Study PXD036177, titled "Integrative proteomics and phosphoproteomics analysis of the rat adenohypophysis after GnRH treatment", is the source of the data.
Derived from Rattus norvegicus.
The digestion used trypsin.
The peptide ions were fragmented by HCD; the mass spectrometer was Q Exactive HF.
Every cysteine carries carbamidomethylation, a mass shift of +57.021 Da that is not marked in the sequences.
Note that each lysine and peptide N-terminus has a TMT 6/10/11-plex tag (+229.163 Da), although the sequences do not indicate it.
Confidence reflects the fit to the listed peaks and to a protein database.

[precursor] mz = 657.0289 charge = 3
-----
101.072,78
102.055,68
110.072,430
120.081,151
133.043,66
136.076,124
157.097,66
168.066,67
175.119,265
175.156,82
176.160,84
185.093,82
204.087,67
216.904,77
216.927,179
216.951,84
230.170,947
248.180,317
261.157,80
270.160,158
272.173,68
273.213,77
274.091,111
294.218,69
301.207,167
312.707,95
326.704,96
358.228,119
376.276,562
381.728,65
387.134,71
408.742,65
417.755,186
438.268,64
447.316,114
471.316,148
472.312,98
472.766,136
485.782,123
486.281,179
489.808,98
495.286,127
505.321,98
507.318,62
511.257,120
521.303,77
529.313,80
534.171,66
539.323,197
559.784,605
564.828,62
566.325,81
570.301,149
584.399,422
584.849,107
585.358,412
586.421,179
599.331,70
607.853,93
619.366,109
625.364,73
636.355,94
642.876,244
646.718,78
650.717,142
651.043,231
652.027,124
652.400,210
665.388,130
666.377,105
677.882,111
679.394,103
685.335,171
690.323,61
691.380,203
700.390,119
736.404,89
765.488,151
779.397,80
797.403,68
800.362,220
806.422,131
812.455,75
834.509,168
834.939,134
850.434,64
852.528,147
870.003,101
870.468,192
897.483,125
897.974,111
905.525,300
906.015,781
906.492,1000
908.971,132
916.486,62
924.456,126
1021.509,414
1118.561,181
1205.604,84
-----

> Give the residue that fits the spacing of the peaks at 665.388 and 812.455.
The gap is 147.067, which matches phenylalanine (F), residue mass 147.068.

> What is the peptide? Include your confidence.
AGPDDDKFSAMK, probability 99%

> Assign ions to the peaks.
120.08: F immonium; 230.17: tag ion; 273.21: a1; 301.21: b1; 358.23: b2; 376.28: y1; 507.32: y2; 570.30: b4; 585.36: y6++; 642.88: y7++; 665.39: y4; 685.34: b5; 691.38: y8-H2O++; 700.39: y8++; 797.40: b11++; 800.36: b6; 806.42: y10++; 812.46: y5; 834.94: y11++

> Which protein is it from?
Glucosidase 2 subunit beta (Prkcsh, F7EM53), residues 450 to 461.